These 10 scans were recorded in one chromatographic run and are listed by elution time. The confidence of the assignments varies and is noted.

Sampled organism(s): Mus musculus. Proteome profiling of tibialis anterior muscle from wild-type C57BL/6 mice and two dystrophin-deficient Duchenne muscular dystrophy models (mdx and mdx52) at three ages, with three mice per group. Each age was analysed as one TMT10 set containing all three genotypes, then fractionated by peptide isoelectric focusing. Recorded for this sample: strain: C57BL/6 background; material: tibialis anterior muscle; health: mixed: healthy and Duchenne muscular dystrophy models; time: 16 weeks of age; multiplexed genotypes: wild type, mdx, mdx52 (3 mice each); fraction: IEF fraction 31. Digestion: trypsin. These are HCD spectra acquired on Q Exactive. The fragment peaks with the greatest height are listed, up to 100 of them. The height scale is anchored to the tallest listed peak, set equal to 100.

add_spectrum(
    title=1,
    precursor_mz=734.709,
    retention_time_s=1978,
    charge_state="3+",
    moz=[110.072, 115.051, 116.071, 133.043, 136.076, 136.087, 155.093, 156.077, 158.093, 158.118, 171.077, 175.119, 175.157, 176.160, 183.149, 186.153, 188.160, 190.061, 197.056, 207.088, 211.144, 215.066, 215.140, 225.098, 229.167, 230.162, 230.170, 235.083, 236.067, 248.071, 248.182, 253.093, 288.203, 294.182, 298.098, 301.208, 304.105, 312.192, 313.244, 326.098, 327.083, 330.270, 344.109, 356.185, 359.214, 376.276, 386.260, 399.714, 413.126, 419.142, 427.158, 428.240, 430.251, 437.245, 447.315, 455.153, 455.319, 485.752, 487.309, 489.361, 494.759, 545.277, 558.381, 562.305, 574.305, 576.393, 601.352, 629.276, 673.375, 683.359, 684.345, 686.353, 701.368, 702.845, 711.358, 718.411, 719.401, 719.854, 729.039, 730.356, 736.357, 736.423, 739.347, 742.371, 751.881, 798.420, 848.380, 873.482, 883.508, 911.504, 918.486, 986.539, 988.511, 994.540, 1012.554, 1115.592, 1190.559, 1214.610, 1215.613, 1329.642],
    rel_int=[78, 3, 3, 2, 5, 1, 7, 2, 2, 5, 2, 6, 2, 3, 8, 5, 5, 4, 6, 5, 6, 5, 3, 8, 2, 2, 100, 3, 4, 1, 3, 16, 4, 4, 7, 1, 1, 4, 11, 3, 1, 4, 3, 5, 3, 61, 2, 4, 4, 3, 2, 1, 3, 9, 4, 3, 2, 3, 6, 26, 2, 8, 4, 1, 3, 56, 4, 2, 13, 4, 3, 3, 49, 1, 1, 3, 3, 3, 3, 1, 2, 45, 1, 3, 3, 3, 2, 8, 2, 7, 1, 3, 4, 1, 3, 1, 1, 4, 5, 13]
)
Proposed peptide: (+229.16)-NEK(+100.02)PLTSDDHC(+57.02)SLK(+229.16)
ID confidence: 90%
Formula: C87[13C]8H154N22[15N]2O33S | Bond coverage: 10 of 13 | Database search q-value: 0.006 | Protein match: Myomesin-1 (Myom1, Q62234) | Protein's organism: Mus musculus | Measured neutral mass: 2201.105 Da
Peak labels: 376.276 y1 +K(+229.16), 489.361 y2 +L, 576.393 y3 +S, 736.423 y4 +C(+57.02), 873.482 y5 +H, 437.245 y5(2+), 988.511 y6 +D, 494.759 y6(2+), 1190.559 y8 +SD, 701.368 b3 +(+229.16)-NEK(+100.02), 798.420 b4 +P, 399.714 b4(2+), 911.504 b5 +L, 1012.554 b6 +T, 1214.610 b8 +SD, 1329.642 b9 +D, 558.381 y3-H2O, 718.411 y4-H2O, 719.401 y4-NH3, 428.240 y5-H2O(2+), 485.752 y6-H2O(2+), 742.371 y11-H2O(2+), 683.359 b3-H2O, 684.345 b3-NH3, 994.540 b6-H2O, 848.380 b12-H2O(2+), 673.375 a3, 883.508 a5, 729.039 precursor-NH3(3+), 183.149 int. PL-CO, 211.144 int. PL, 215.140 int. LT, 225.098 int. DH-CO, 248.071 int. C(+57.02)S, 253.093 int. DH, 294.182 int. PLT-H2O, 298.098 int. HC(+57.02), 312.192 int. PLT, 413.126 int. DHC(+57.02), 419.142 int. TSDD, 455.153 int. SDDH, 629.276 int. PLTSDD, 110.072 H immonium, 133.043 C(cam) immonium, 230.170 whole tag, 1215.613 b8+i

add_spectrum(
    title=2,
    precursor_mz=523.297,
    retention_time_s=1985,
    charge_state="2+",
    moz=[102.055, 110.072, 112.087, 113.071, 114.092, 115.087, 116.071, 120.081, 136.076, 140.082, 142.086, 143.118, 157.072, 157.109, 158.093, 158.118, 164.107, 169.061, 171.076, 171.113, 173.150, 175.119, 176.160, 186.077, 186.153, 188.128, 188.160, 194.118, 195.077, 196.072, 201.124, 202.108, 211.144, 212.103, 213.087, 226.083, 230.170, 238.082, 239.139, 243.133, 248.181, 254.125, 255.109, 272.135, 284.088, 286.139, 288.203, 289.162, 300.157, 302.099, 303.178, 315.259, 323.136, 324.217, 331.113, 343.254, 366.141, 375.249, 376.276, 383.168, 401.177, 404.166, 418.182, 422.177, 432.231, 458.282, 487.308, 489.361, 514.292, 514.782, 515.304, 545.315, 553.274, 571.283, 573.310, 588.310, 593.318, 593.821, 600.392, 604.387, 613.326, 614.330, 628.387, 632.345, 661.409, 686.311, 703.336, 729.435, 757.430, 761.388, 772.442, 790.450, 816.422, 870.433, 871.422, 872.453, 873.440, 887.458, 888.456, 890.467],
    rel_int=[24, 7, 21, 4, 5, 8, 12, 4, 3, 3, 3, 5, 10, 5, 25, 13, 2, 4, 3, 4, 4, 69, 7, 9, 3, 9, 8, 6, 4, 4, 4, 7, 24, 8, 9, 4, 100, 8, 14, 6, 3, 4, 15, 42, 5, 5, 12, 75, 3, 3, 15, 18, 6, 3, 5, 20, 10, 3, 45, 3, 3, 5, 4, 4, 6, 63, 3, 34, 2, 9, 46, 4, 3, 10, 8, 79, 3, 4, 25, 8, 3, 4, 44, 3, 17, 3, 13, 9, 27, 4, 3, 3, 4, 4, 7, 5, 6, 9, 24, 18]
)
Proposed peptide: (+229.16)-IN(+0.98)GLENR
ID confidence: 99%
Formula: C41[13C]4H77N12[15N]O15 | Bond coverage: 6 of 6 | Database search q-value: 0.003 | Protein match: Filamin-B (Flnb, Q80X90) | Protein's organism: Mus musculus | Measured neutral mass: 1044.579 Da
Peak labels: 175.119 y1 +R, 289.162 y2 +N, 588.310 y5 +GLE, 703.336 y6 +N(+0.98), 343.254 b1 +(+229.16)-I, 458.282 b2 +N(+0.98), 515.304 b3 +G, 628.387 b4 +L, 757.430 b5 +E, 157.109 y1-H2O, 158.093 y1-NH3, 272.135 y2-NH3, 401.177 y3-NH3, 571.283 y5-NH3, 686.311 y6-NH3, 315.259 a1, 487.308 a3, 600.392 a4, 729.435 a5, 514.292 precursor-H2O(2+), 514.782 precursor-NH3(2+), 143.118 int. GL-CO, 171.113 int. GL, 243.133 int. LE, 286.139 int. N(+0.98)GL, 300.157 int. GLE, 102.055 E immonium, 112.087 R-NH3 immonium, 230.170 whole tag

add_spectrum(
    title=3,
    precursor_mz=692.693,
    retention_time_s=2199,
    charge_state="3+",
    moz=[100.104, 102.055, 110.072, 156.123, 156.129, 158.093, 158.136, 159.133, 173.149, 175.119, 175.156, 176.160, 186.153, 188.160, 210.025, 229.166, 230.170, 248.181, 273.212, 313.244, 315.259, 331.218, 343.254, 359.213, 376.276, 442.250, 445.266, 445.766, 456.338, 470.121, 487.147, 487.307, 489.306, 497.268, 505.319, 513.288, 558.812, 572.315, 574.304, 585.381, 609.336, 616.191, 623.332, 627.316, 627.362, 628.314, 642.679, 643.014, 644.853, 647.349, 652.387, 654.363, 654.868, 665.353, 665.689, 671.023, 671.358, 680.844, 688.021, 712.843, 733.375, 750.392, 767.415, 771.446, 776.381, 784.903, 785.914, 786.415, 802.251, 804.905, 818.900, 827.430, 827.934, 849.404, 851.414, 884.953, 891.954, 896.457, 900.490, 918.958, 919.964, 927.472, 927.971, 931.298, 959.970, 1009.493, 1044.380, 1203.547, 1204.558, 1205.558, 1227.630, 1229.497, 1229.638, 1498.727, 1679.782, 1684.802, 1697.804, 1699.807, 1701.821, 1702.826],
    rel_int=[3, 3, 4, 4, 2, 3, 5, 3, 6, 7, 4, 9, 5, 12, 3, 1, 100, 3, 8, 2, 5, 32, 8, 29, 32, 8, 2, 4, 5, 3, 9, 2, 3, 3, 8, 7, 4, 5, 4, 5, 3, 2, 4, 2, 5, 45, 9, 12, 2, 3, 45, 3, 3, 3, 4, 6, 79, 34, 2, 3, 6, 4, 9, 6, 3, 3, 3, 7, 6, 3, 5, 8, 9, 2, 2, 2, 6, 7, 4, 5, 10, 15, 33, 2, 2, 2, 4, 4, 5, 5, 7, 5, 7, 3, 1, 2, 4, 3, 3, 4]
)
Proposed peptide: (+229.16)-EM(+15.99)AN(+0.98)MK(+229.16)EDFEK(+229.16)
ID confidence: 85%
Close rivals: (+229.16)-EMAN(+0.98)M(+15.99)K(+229.16)EDFEK(+229.16) - 10%
The peaks do not settle the modification site.
Formula: C81[13C]12H149N16[15N]3O29S2 | Bond coverage: 9 of 10 | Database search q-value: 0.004 | Protein match: Myosin-4 (Myh4, Q5SX39) | Protein's organism: Mus musculus | Measured neutral mass: 2075.057 Da
Peak labels, assuming the first: 376.276 y1 +K(+229.16), 505.319 y2 +E, 652.387 y3 +F, 767.415 y4 +D, 896.457 y5 +E, 627.362 y6(2+) +K(+229.16), 750.392 y8(2+) +N(+0.98)M, 785.914 y9(2+) +A, 359.213 b1 +(+229.16)-E, 712.843 b8(2+), 487.307 y2-H2O, 442.250 b2-CH4SO, 513.288 b3-CH4SO, 628.314 b4-CH4SO, 331.218 a1, 671.358 precursor-CH4SO(3+), 733.375 int. N(+0.98)MK(+229.16)E, 102.055 E immonium, 230.170 whole tag

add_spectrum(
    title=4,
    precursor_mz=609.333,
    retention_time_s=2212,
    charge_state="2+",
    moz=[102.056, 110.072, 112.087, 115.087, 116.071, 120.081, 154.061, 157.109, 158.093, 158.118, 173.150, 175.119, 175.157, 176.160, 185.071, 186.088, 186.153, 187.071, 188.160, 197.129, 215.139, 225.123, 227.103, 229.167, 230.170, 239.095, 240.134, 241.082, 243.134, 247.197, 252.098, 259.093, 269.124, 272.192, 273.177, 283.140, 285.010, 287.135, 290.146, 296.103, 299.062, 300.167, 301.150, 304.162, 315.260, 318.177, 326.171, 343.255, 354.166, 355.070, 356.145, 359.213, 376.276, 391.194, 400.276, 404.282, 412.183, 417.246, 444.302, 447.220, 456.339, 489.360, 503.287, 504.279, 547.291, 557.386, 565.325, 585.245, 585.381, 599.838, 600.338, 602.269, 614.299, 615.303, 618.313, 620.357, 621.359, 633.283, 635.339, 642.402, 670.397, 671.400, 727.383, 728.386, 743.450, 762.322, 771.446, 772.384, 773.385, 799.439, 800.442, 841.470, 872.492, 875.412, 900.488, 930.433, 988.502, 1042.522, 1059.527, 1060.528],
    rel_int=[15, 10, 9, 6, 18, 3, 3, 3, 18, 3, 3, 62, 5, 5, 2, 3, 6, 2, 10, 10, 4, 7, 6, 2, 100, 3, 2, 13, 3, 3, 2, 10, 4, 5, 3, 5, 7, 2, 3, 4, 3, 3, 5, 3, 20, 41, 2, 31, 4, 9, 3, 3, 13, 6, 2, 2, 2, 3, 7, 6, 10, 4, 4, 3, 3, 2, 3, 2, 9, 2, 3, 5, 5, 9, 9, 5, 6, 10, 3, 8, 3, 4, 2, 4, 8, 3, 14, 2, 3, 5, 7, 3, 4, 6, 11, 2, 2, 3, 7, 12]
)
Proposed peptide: (+229.16)-LLEGEEE(+14.02)R
ID confidence: 90%
Formula: C49[13C]4H89N12[15N]O19 | Bond coverage: 7 of 7 | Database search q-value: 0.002 | Measured neutral mass: 1216.651 Da
Peak labels: 175.119 y1 +R, 318.177 y2 +E(+14.02), 447.220 y3 +E, 633.283 y5 +GE, 762.322 y6 +E, 875.412 y7 +L, 343.255 b1 +(+229.16)-L, 456.339 b2 +L, 585.381 b3 +E, 642.402 b4 +G, 771.446 b5 +E, 900.488 b6 +E, 157.109 y1-H2O, 158.093 y1-NH3, 300.167 y2-H2O, 301.150 y2-NH3, 315.260 a1, 557.386 a3, 743.450 a5, 872.492 a6, 102.056 E immonium, 112.087 R-NH3 immonium, 230.170 whole tag

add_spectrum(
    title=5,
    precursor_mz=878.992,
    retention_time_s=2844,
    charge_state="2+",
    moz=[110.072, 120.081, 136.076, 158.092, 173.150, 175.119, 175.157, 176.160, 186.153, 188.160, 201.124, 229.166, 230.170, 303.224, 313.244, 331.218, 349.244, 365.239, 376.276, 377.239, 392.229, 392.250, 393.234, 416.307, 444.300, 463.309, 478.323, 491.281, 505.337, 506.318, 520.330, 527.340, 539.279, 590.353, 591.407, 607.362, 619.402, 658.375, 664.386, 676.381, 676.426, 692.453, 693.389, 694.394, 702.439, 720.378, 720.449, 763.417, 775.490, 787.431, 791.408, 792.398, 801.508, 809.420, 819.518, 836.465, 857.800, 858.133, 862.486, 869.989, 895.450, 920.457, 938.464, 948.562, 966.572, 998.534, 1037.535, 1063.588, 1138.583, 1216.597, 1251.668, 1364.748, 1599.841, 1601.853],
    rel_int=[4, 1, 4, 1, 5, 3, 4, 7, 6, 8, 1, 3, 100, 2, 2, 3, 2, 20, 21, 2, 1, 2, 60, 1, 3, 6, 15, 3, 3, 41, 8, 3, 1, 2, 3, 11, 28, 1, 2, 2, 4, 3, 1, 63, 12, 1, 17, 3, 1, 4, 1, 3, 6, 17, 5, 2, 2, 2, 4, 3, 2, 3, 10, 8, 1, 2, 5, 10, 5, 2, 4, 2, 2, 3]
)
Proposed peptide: (+229.16)-YILTVEN(+0.98)SSGSK(+229.16)
ID confidence: 99%
Formula: C72[13C]8H131N15[15N]2O26 | Bond coverage: 11 of 11 | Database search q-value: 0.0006 | Protein match: Titin (Ttn, A2ASS6) | Protein's organism: Mus musculus | Measured neutral mass: 1755.969 Da
Peak labels: 376.276 y1 +K(+229.16), 463.309 y2 +S, 520.330 y3 +G, 607.362 y4 +S, 694.394 y5 +S, 809.420 y6 +N(+0.98), 938.464 y7 +E, 1037.535 y8 +V, 1138.583 y9 +T, 1251.668 y10 +L, 1364.748 y11 +I, 393.234 b1 +(+229.16)-Y, 506.318 b2 +I, 619.402 b3 +L, 720.449 b4 +T, 819.518 b5 +V, 948.562 b6 +E, 1063.588 b7 +N(+0.98), 676.381 y5-H2O, 791.408 y6-H2O, 792.398 y6-NH3, 920.457 y7-H2O, 702.439 b4-H2O, 801.508 b5-H2O, 365.239 a1, 478.323 a2, 591.407 a3, 692.453 a4, 869.989 precursor-H2O(2+), 201.124 int. TV, 136.076 Y immonium, 230.170 whole tag

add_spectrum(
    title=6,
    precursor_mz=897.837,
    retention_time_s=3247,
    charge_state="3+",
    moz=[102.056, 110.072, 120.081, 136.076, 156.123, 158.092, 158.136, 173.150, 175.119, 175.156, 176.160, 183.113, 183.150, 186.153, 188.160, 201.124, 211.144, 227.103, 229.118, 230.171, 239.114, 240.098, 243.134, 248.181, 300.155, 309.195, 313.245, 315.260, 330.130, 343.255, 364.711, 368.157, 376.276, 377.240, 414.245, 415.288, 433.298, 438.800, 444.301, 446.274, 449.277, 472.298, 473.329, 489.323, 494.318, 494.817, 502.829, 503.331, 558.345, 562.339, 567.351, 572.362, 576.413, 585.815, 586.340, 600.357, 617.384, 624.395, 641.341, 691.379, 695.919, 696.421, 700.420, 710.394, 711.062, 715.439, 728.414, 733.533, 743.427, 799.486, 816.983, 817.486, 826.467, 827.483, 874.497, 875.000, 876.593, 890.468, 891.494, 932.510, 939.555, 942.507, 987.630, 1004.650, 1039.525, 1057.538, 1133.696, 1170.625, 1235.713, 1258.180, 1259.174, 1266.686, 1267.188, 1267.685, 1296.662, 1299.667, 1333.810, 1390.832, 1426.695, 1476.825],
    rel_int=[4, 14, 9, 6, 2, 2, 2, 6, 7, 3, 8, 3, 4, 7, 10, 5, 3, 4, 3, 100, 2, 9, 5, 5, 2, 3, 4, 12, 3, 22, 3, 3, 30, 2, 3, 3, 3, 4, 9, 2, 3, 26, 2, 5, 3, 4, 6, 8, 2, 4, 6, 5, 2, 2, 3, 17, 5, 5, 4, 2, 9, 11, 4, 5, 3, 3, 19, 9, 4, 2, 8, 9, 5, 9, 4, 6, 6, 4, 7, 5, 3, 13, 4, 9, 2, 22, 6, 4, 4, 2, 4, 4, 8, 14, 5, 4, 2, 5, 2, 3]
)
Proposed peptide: (+229.16)-LEQQTDDLEGSLEQE(+14.02)K(+229.16)K(+229.16)
ID confidence: 90%
Formula: C107[13C]12H198N25[15N]3O41 | Bond coverage: 13 of 16 | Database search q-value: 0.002 | Protein match: Myosin, heavy polypeptide 13, skeletal muscle (Myh13, B1AR69) | Protein's organism: Mus musculus | Measured neutral mass: 2690.489 Da
Peak labels: 376.276 y1 +K(+229.16), 733.533 y2 +K(+229.16), 876.593 y3 +E(+14.02), 438.800 y3(2+), 1004.650 y4 +Q, 502.829 y4(2+), 1133.696 y5 +E, 567.351 y5(2+), 1333.810 y7 +SL, 1390.832 y8 +G, 695.919 y8(2+), 816.983 y10(2+) +LE, 874.497 y11(2+) +D, 343.255 b1 +(+229.16)-L, 472.298 b2 +E, 600.357 b3 +Q, 728.414 b4 +Q, 987.630 y4-NH3, 494.318 y4-NH3(2+), 558.345 y5-H2O(2+), 315.260 a1, 444.301 a2, 572.362 a3, 700.420 a4, 300.155 int. LEG, 102.056 E immonium, 230.171 whole tag, 494.817 y4-NH3(2+)+i, 696.421 y8(2+)+i, 817.486 y10(2+)+i, 875.000 y11(2+)+i

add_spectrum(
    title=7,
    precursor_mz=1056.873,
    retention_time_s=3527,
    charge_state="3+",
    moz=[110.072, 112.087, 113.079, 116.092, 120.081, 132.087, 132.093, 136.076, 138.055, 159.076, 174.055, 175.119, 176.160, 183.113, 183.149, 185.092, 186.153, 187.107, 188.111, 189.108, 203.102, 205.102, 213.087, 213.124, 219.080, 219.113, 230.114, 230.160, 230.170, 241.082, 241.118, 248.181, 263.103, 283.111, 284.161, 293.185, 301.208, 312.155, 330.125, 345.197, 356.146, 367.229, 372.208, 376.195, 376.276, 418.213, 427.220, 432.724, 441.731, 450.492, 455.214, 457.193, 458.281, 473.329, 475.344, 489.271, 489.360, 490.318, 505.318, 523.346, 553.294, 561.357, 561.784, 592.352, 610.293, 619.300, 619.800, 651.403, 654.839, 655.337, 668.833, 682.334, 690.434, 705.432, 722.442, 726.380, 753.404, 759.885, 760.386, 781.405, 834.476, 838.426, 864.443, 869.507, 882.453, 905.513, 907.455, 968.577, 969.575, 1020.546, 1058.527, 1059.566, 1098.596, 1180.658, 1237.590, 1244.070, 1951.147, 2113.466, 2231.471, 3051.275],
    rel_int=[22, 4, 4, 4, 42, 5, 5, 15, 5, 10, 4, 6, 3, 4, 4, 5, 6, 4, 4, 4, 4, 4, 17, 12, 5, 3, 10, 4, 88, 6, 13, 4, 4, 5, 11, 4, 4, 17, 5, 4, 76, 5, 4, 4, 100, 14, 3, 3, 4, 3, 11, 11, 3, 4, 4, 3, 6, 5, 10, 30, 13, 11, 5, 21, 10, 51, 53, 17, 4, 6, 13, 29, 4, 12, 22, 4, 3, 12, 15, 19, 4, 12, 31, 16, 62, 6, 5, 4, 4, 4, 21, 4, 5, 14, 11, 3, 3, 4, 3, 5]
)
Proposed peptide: (+229.16)-HGEEVTPE(+14.02)DVLSAAM(+15.99)YPDVFAQFK(+229.16)
ID confidence: 85%
Formula: C138[13C]8H220N30[15N]2O44S | Bond coverage: 15 of 23 | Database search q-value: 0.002 | Measured neutral mass: 3167.597 Da
Peak labels: 376.276 y1 +K(+229.16), 523.346 y2 +F, 651.403 y3 +Q, 722.442 y4 +A, 869.507 y5 +F, 968.577 y6 +V, 1180.658 y8 +PD, 367.229 b1 +(+229.16)-H, 553.294 b3 +GE, 682.334 b4 +E, 781.405 b5 +V, 882.453 b6 +T, 441.731 b6(2+), 561.784 b8(2+) +PE(+14.02), 1237.590 b9 +D, 619.300 b9(2+), 668.833 b10(2+) +V, 864.443 b6-H2O, 432.724 b6-H2O(2+), 610.293 b9-H2O(2+), 759.885 b12-H2O(2+), 159.076 int. SA, 185.092 int. PD-CO, 213.087 int. PD, 213.124 int. PE(+14.02)-CO, 219.080 int. AM(+15.99), 219.113 int. FA, 230.114 int. SAA, 241.118 int. PE(+14.02), 312.155 int. PDV, 356.146 int. PE(+14.02)D, 427.220 int. EVTP, 455.214 int. PE(+14.02)DV, 457.193 int. TPE(+14.02)D, 110.072 H immonium, 120.081 F immonium, 136.076 Y immonium, 230.170 whole tag, 619.800 b9(2+)+i, 760.386 b12-H2O(2+)+i, 969.575 y6+i

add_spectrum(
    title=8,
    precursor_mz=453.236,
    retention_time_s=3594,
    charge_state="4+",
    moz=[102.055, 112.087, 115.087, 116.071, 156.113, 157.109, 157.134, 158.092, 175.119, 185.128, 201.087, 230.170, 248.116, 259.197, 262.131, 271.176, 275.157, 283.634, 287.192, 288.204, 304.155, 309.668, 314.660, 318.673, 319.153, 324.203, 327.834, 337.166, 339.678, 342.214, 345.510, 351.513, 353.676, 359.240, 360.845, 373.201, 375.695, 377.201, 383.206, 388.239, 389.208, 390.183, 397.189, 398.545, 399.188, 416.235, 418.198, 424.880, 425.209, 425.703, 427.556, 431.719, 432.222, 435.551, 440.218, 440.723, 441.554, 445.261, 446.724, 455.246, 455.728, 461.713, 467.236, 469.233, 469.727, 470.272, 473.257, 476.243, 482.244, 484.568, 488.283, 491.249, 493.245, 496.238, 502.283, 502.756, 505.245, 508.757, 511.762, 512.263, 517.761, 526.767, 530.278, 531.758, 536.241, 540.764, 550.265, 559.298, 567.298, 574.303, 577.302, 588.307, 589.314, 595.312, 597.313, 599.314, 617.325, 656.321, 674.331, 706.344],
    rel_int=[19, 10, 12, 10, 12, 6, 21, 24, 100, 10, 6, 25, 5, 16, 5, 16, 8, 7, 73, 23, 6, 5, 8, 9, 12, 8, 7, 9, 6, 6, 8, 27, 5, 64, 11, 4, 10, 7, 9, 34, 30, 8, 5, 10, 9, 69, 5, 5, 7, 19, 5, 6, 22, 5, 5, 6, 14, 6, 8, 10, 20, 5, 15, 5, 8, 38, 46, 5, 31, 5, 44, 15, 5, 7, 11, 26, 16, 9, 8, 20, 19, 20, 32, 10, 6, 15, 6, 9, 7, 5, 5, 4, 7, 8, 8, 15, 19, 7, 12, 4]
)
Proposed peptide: (+229.16)-GEGGSGLLAAIEEAIR with a calcium ion in place of two protons (+37.947 Da); the site is not settled
ID confidence: 90%
Protein match: Ryanodine receptor 1 (Ryr1, E9PZQ0) | Protein's organism: Mus musculus | Measured neutral mass: 1808.915 Da
Peak labels: 175.119 y1 +R, 288.204 y2 +I, 359.240 y3 +A, 488.283 y4 +E, 512.263 y9(2+), 597.313 y11(2+) +GL, 287.192 b1 +(+229.16)-G, 416.235 b2 +E, 473.257 b3 +G, 530.278 b4 +G, 674.331 b6 +SG, 157.109 y1-H2O, 158.092 y1-NH3, 271.176 y2-NH3, 342.214 y3-NH3, 470.272 y4-H2O, 588.307 y11-H2O(2+), 455.246 b3-H2O, 656.321 b6-H2O, 259.197 a1, 388.239 a2, 445.261 a3, 502.283 a4, 157.134 int. LA-CO, 185.128 int. LA, 201.087 int. EA, 102.055 E immonium, 112.087 R-NH3 immonium, 230.170 whole tag

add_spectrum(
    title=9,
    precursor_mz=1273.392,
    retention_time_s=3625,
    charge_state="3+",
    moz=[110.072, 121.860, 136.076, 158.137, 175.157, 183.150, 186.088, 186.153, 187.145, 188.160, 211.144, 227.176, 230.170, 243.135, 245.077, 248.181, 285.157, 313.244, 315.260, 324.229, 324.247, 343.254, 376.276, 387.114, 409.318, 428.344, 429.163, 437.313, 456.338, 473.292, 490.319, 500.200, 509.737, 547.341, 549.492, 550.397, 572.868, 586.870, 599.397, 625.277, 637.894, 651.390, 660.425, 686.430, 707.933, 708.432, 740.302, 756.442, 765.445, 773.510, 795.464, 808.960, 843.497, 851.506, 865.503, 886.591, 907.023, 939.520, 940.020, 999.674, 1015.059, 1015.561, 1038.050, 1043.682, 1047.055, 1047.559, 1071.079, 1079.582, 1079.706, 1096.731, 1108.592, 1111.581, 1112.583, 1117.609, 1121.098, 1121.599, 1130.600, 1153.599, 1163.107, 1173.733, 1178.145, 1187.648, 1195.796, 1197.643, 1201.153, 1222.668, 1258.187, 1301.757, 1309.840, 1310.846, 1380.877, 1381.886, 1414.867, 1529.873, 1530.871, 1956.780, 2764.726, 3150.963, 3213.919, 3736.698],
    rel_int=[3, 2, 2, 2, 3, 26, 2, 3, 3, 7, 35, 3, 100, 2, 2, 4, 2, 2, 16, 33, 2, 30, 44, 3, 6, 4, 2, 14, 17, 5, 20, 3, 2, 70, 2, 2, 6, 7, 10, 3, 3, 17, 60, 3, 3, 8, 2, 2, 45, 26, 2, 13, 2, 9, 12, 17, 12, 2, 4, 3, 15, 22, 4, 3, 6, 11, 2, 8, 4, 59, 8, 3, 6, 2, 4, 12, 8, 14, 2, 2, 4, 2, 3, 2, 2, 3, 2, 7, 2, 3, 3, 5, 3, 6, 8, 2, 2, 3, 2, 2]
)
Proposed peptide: (+229.16)-LLESK(+229.16)EELDSLM(+31.99)TDETIANVPILILGNK(+229.16)
ID confidence: 80%
Measured neutral mass: 3817.154 Da
Peak labels: 376.276 y1 +K(+229.16), 490.319 y2 +N, 547.341 y3 +G, 660.425 y4 +L, 773.510 y5 +I, 886.591 y6 +L, 999.674 y7 +I, 1096.731 y8 +P, 1195.796 y9 +V, 1309.840 y10 +N, 1380.877 y11 +A, 1121.599 y26(3+), 343.254 b1 +(+229.16)-L, 456.338 b2 +L, 940.020 b12(2+), 473.292 y2-NH3, 1079.706 y8-NH3, 315.260 a1, 428.344 a2, 285.157 int. ANV, 324.229 int. PIL, 437.313 int. PILI, 550.397 int. PILIL, 230.170 whole tag

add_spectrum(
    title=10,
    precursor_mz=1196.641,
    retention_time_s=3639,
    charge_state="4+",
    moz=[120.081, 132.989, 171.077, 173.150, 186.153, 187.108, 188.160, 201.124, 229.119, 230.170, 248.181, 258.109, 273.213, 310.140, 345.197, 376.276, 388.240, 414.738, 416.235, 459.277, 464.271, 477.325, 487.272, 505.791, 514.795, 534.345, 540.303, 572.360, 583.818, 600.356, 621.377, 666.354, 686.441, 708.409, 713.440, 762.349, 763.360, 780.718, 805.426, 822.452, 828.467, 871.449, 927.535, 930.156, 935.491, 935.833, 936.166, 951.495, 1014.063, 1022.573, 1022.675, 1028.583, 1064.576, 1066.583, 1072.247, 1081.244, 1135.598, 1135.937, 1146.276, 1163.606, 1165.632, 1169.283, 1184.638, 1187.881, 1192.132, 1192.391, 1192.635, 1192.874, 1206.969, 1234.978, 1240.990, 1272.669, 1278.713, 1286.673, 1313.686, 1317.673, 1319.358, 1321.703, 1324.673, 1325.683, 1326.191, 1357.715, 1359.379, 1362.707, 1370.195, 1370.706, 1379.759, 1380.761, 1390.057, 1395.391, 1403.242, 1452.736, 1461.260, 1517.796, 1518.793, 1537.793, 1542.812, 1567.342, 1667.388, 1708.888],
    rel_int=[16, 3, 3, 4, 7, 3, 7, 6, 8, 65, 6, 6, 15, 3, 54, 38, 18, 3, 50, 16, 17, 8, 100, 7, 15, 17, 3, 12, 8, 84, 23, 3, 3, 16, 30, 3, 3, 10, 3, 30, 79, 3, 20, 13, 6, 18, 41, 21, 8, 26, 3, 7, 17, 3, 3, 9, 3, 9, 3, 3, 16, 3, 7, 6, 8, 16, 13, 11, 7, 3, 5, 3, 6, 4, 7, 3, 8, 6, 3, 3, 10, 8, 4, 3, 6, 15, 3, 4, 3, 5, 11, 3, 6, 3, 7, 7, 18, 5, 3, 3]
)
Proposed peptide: (+229.16)-DAAIIDVTSSFTSLVLDNVNRYDSGK(+229.16)YTLTLENSSGTK(+229.16) picked at isotope +1
ID confidence: 60%
Close rivals: (+229.16)-DAAIIDVTSSFTSLVLDNVN(+0.98)RYDSGK(+229.16)YTLTLENSSGTK(+229.16) - 15%; (+229.16)-DAAIIDVTSSFTSLVLDN(+0.98)VNRYDSGK(+229.16)YTLTLENSSGTK(+229.16) - 10%
Measured neutral mass: 4782.535 Da (M+1 peak)
Peak labels, assuming the first: 376.276 y1 +K(+229.16), 477.325 y2 +T, 534.345 y3 +G, 621.377 y4 +S, 708.409 y5 +S, 822.452 y6 +N, 951.495 y7 +E, 1064.576 y8 +L, 1165.632 y9 +T, 1278.713 y10 +L, 1379.759 y11 +T, 1542.812 y12 +Y, 1022.573 y15(2+) +SGK(+229.16), 1403.242 y21(2+), 935.833 y21(3+), 345.197 b1 +(+229.16)-D, 416.235 b2 +A, 487.272 b3 +A, 600.356 b4 +I, 713.440 b5 +I, 828.467 b6 +D, 927.535 b7 +V, 1028.583 b8 +T, 1537.793 b13, 1370.195 b23(2+), 805.426 y6-NH3, 1014.063 y15-NH3(2+), 1708.888 y27-NH3(2+), 1184.638 b10-H2O, 388.240 a2, 459.277 a3, 572.360 a4, 1192.132 precursor-NH3(4+), 201.124 int. VT, 229.119 int. ID, 120.081 F immonium, 230.170 whole tag, 936.166 y21(3+)+i, 1192.391 precursor-NH3(4+)+i, 1192.635 precursor-NH3(4+)+2i, 1370.706 b23(2+)+i, 1380.761 y11+i